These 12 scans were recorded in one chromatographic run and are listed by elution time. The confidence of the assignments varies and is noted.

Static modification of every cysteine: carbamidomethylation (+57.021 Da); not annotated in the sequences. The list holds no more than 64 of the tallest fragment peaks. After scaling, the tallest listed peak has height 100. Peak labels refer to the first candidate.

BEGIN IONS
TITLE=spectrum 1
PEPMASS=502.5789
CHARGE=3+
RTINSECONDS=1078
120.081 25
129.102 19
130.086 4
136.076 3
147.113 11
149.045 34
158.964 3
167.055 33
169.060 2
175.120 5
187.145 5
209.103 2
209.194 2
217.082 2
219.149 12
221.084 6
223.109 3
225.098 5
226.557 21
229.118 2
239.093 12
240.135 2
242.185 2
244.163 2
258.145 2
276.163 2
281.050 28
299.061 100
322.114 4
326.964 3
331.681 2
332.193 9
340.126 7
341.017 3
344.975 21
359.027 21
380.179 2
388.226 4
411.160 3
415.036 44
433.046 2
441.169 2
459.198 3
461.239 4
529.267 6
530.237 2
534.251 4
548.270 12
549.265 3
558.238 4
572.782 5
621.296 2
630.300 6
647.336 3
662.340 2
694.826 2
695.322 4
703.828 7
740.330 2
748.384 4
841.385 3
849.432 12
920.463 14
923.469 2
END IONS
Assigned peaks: no assignments
Putative IDs: not identified

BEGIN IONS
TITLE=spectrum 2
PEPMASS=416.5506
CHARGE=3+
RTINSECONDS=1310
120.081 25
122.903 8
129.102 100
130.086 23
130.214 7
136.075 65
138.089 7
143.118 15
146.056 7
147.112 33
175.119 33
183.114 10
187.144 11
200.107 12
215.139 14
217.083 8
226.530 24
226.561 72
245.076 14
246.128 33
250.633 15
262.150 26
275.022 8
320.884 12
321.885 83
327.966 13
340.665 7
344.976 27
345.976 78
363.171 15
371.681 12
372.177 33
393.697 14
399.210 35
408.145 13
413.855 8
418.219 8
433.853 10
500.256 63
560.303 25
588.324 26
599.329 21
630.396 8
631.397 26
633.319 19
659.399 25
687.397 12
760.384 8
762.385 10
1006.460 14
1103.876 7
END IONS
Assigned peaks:
mz,ion
175.119,y(1)
262.150,y(2)
399.210,y(3)
200.107,y(3)^2+
500.256,y(4)
250.633,y(4)^2+
599.329,y(5)
762.385,y(6)
1006.460,y(8)
136.075,Y immonium
Putative IDs:
1. KIDEYVTHSR | 0.99
Formula: C54H86N16O18
Monoisotopic mass: 1246.6306 Da
Explained intensity: 24%
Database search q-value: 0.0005
Protein: S-(hydroxymethyl)glutathione dehydrogenase (FOMPIDRAFT_1022702, S8EE42)
Residues: 344-353
Stretches of unproven order: K1-I2, D3-E4

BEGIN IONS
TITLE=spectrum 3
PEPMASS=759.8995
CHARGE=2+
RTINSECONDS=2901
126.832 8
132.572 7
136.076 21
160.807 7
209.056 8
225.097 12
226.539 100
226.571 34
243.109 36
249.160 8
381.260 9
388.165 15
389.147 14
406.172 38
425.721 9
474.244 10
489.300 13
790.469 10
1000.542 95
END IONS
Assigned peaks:
mz,ion
489.300,y(4)
1000.542,y(9)
243.109,b(2)
406.172,b(3)
225.097,b(2)-H2O
388.165,b(3)-H2O
389.147,b(3)-NH3
136.076,Y immonium
Putative IDs:
1. QNYIPNSNVLQTK | 0.90
Formula: C66H107N19O22
Monoisotopic mass: 1517.7838 Da
Explained intensity: 54%
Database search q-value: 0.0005
Stretches of unproven order: Q1-N2, P5-V9, L10-K13

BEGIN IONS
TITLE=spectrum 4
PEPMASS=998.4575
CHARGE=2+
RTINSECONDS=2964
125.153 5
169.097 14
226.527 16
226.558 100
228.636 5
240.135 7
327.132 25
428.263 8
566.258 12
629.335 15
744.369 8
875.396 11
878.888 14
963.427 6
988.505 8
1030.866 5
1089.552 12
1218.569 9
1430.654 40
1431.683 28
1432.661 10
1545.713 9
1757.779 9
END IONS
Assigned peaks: no assignments
Putative IDs: no reliable match

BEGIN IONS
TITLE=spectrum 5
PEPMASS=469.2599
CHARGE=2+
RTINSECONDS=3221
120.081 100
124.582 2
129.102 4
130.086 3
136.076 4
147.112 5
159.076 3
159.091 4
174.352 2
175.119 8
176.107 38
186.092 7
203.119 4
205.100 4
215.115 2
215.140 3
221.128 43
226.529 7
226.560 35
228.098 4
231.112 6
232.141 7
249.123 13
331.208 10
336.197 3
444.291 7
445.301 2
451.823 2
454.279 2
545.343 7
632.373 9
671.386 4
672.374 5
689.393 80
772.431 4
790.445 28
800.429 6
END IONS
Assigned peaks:
mz,ion
175.119,y(1)
232.141,y(2)
331.208,y(3)
444.291,y(4)
545.343,y(5)
632.373,y(6)
689.393,y(7)
790.445,y(8)
249.123,b(2)
215.115,y(2)-NH3
671.386,y(7)-H2O
672.374,y(7)-NH3
336.197,y(7)-H2O^2+
772.431,y(8)-H2O
231.112,b(2)-H2O
221.128,a(2)
159.076,TG internal
215.140,TL internal
120.081,F immonium
Putative IDs:
1. FTGSTLVGR | 0.99
Formula: C41H68N12O13
Monoisotopic mass: 936.5029 Da
Explained intensity: 72%
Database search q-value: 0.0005
Stretches of unproven order: none

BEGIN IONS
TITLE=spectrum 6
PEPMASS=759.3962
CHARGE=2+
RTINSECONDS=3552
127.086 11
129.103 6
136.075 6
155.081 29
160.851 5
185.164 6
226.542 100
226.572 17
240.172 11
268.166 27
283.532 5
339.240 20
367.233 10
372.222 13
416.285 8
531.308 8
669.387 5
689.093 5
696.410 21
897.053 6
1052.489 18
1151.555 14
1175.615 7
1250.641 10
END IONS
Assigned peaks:
mz,ion
416.285,y(4)
531.308,y(5)
1052.489,y(9)
1151.555,y(10)
155.081,b(2)
268.166,b(3)
367.233,b(4)
129.103,y(1)-H2O
127.086,a(2)
240.172,a(3)
339.240,a(4)
136.075,Y immonium
Putative IDs:
1. GPLVVYNEDN[Deamidated]GIVK | 0.85
Formula: C68H108N16O23
Monoisotopic mass: 1516.7773 Da
Explained intensity: 46%
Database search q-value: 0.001
Stretches of unproven order: G1-P2, Y6-D9, G11-K14

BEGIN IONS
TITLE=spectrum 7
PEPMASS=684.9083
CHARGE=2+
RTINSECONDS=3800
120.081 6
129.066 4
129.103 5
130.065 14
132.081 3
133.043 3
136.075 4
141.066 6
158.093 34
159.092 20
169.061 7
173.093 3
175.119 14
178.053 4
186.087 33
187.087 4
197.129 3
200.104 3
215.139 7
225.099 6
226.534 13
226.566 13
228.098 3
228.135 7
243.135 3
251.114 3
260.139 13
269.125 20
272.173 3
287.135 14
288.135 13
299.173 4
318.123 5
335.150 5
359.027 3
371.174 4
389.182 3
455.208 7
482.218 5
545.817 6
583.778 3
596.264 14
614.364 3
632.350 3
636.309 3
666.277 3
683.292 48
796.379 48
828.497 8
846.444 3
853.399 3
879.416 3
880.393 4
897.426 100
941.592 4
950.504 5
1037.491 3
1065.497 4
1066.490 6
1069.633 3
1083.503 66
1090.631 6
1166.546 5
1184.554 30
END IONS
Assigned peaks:
mz,ion
175.119,y(1)
272.173,y(2)
614.364,y(5)
828.497,y(7)
941.592,y(8)
1069.633,y(9)
228.135,b(2)
299.173,b(3)
158.093,y(1)-NH3
Putative IDs:
1. LNAQLTLLTQPR isolated at M+1 | 0.35

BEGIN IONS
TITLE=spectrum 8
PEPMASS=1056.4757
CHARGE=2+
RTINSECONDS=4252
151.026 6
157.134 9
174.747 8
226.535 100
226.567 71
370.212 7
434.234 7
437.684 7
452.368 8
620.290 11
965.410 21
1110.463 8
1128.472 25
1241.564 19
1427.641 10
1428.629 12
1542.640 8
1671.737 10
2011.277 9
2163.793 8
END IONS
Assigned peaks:
mz,ion
620.290,y(6)
965.410,y(9)
1128.472,y(10)
1241.564,y(11)
1427.641,y(12)
370.212,b(4)
1110.463,y(10)-H2O
157.134,a(2)
Putative IDs:
1. ALQGAEDWLYSED[Methyl]GEDATK | 0.25
2. ALQGAEDWLYSE[Methyl]DGEDATK | 0.15

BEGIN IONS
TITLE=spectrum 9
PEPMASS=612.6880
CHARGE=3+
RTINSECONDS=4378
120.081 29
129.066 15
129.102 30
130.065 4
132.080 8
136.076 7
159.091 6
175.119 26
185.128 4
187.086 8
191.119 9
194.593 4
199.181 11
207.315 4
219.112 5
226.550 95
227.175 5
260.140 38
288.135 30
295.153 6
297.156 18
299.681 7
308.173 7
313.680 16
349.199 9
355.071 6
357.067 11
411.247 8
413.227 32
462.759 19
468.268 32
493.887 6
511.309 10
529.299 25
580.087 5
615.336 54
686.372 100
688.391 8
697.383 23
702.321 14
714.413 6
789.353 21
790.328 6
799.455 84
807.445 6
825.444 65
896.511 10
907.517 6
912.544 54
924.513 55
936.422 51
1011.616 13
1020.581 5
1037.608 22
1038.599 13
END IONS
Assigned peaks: no assignments
Putative IDs: none found

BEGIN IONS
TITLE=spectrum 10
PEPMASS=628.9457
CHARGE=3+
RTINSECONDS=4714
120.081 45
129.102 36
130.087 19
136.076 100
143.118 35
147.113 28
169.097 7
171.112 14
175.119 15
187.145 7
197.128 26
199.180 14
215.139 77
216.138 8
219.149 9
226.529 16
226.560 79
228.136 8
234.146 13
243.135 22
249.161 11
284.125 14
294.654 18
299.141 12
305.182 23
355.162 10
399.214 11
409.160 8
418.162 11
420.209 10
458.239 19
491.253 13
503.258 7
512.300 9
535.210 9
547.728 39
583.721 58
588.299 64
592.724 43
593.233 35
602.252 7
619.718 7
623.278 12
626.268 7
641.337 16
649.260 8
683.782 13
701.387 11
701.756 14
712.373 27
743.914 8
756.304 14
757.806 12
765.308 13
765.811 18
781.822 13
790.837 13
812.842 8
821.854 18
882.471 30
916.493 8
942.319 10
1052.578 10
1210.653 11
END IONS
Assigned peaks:
mz,ion
147.113,y(1)
234.146,y(2)
305.182,y(3)
420.209,y(4)
491.253,y(5)
588.299,y(6)
294.654,y(6)^2+
701.387,y(7)
602.252,y(11)^2+
683.782,y(12)^2+
765.308,y(13)^2+
821.854,y(14)^2+
243.135,b(2)
129.102,y(1)-H2O
130.087,y(1)-NH3
216.138,y(2)-H2O
593.233,y(11)-H2O^2+
756.304,y(13)-H2O^2+
812.842,y(14)-H2O^2+
215.139,a(2)
623.278,prec-NH3^3+
169.097,PA internal
284.125,PAD internal
355.162,PADA internal
136.076,Y immonium
765.811,y(13)^2+ isotope
Putative IDs:
1. ELLYYDYADLPADASK with a calcium ion in place of two protons (+37.947 Da) (unlocalised) | 0.90
Protein: Formate dehydrogenase (FOMPIDRAFT_1039841, S8G416)
Residues: 188-203

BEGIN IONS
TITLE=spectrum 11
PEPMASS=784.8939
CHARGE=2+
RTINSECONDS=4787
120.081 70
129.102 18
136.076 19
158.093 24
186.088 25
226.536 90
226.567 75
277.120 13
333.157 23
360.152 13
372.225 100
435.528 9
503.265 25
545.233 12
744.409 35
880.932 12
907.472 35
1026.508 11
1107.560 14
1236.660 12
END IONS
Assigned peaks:
mz,ion
372.225,y(4)
503.265,y(5)
744.409,y(8)
907.472,y(9)
186.088,b(2)
333.157,b(3)
129.102,y(1)-H2O
545.233,b(5)-H2O
158.093,a(2)
277.120,FE internal
120.081,F immonium
136.076,Y immonium
Putative IDs:
1. NAFETVYGLAMPGAK | 0.90
Formula: C71H109N17O21S
Monoisotopic mass: 1567.7705 Da
Explained intensity: 63%
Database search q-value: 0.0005
Protein: Aldehyde dehydrogenase domain-containing protein (FOMPIDRAFT_1131909, S8DX43)
Residues: 69-83
Stretches of unproven order: N1-A2, E4-V6, G8-A10, P12-K15

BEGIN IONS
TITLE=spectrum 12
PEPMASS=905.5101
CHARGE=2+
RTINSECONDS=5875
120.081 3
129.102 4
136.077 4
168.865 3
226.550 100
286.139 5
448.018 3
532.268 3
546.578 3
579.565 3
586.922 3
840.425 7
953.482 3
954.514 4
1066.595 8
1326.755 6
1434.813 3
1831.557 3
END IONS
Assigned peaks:
mz,ion
840.425,y(7)
1066.595,y(9)
1326.755,y(11)
286.139,b(3)
120.081,F immonium
Putative IDs:
1. VADVVFILIPDQVQ[Deamidated]PR | 0.35
2. VADVVFILIPDQ[Deamidated]VQPR | 0.35

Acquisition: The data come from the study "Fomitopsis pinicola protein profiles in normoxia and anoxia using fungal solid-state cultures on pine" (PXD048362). Species of origin: Fomitopsis pinicola. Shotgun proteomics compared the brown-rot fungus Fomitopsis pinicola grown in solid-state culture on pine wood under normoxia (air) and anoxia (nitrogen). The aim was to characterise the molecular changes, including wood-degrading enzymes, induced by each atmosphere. Proteins were digested with trypsin. Mass spectrometer used: Orbitrap Exploris 480.